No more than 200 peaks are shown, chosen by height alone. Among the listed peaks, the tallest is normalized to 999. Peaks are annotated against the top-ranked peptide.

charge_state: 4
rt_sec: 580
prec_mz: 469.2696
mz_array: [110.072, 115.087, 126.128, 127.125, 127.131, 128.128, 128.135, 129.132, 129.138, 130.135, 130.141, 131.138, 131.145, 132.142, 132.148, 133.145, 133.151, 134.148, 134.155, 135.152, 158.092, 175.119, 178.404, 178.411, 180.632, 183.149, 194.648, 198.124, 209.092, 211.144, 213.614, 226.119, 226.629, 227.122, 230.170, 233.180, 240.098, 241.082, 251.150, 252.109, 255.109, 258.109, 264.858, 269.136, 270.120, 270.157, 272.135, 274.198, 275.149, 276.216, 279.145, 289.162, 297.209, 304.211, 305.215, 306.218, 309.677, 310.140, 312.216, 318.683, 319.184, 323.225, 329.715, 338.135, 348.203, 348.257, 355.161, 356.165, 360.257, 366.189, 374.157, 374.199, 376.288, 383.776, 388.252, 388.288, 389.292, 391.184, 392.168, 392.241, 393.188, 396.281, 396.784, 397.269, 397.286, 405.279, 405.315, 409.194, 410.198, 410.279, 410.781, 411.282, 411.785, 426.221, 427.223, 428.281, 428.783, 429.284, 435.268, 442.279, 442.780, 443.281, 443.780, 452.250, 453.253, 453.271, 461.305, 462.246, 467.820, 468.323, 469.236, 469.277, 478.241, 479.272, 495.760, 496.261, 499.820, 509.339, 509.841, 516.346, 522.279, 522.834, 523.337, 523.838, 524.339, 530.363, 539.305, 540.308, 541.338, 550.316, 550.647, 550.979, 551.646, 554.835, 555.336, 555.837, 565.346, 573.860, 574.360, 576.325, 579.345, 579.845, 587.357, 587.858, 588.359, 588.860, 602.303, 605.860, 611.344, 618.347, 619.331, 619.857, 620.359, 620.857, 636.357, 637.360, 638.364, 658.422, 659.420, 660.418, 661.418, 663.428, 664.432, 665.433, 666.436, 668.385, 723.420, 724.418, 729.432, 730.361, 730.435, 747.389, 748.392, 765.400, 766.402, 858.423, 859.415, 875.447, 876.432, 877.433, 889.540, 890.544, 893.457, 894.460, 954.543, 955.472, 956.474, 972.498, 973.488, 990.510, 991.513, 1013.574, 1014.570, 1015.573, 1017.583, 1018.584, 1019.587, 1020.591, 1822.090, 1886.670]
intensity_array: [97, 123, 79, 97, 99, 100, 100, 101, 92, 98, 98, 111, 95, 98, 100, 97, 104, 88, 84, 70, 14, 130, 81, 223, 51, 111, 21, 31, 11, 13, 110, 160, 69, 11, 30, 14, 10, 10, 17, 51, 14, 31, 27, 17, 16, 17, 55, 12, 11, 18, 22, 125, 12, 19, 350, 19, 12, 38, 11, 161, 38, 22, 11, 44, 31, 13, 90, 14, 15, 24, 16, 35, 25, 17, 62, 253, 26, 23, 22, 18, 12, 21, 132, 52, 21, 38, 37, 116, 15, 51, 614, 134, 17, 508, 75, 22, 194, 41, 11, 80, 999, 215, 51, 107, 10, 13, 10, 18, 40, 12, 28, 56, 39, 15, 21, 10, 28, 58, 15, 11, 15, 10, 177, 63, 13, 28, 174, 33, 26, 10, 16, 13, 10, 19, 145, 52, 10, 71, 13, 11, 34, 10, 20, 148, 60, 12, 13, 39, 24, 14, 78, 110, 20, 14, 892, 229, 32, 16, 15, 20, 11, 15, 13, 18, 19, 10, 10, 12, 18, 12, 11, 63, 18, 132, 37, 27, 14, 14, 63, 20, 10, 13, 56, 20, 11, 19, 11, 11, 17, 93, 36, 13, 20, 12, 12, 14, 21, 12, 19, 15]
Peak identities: imm. H (110.072), reporter (126.128), reporter (127.125), reporter (127.131), reporter (128.128), reporter (128.135), reporter (129.132), reporter (129.138), reporter (130.135), reporter (130.141), reporter (131.138), reporter (131.145), reporter (132.142), reporter (132.148), reporter (133.145), reporter (133.151), reporter (134.148), reporter (134.155), reporter (135.152), y_1-NH3 (158.092), y_1 (175.119), int PI-CO (183.149), int PQ-CO (198.124), int PI (211.144), y_3++ (213.614), int PQ (226.119), int PQ M+1 (227.122), int QE-H2O (240.098), int IH (251.150), int HN (252.109), int QE (258.109), y_4++ (270.157), y_2-NH3 (272.135), y_2 (289.162), tag ion (305.215), tag ion M+1 (306.218), y_5++ (318.683), y_5++ M+1 (319.184), int PIH (348.203), int PQE (355.161), int PQE M+1 (356.165), y_6-H2O++ (374.199), y_3-NH3 (409.194), y_3-NH3 M+1 (410.198), y_3 (426.221), y_3 M+1 (427.223), b_2++ (442.780), b_2++ M+1 (443.281), b_2++ M+2 (443.780), b_1 (452.250), b_1 M+1 (453.253), precursor-CH4SO++++ (453.271), int PIHN (462.246), y_8++ (495.760), y_8++ M+1 (496.261), y_4-NH3 (522.279), int K[+304.2071]P (530.363), y_4 (539.305), y_4 M+1 (540.308), b_4++ (555.336), b_4++ M+1 (555.837), b_5-NH3++ (611.344), y_5-NH3 (619.331), b_5++ (619.857), b_5++ M+1 (620.359), b_5++ M+2 (620.857), y_5 (636.357), y_5 M+1 (637.360), y_5 M+2 (638.364), int K[+304.2071]PQ (658.422), b_6++ (668.385), y_6-H2O (747.389), y_6-H2O M+1 (748.392), y_6 (765.400), y_6 M+1 (766.402), y_7-H2O (875.447), y_7-NH3 (876.432), y_7-NH3 M+1 (877.433), y_7 (893.457), y_7 M+1 (894.460), y_8-H2O (972.498), y_8-NH3 (973.488), y_8 (990.510), y_8 M+1 (991.513)
Proposed sequence: [+304.2071]-M[+15.9949]K[+304.2071]PQEPIHNR
Confidence: almost certain, 99%
Next best: none close
PTMs: a TMTpro tag on the N-terminus, oxidation on M1 and a TMTpro tag on K2 | Elemental formula: C69[13C]14H138N20[15N]4O22S | Calculated monoisotopic mass: 1873.0489 Da | Precursor mass error: +0.2 ppm | Backbone bonds with an ion: 9 of 9 | From protein: Phosphatidylinositol-3,5-bisphosphate 3-phosphatase MTMR2 (MTMR2, Q13614) | Measured neutral mass: 1873.049 Da | Order taken from the database: none

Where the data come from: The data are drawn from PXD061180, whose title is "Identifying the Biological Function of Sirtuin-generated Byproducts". Taxonomy: Homo sapiens. Conditions of this sample: strain: HCT116; material: cell lysate; extract: soluble fraction after 48-58 °C heat gradient; multiplexed treatments: water control, O-acetyl-ADP-ribose, ADP-ribose, nicotinamide, NAD, AMP (1 mM each). Digest: trypsin. Which instrument and fragmentation? Orbitrap Fusion Lumos and HCD.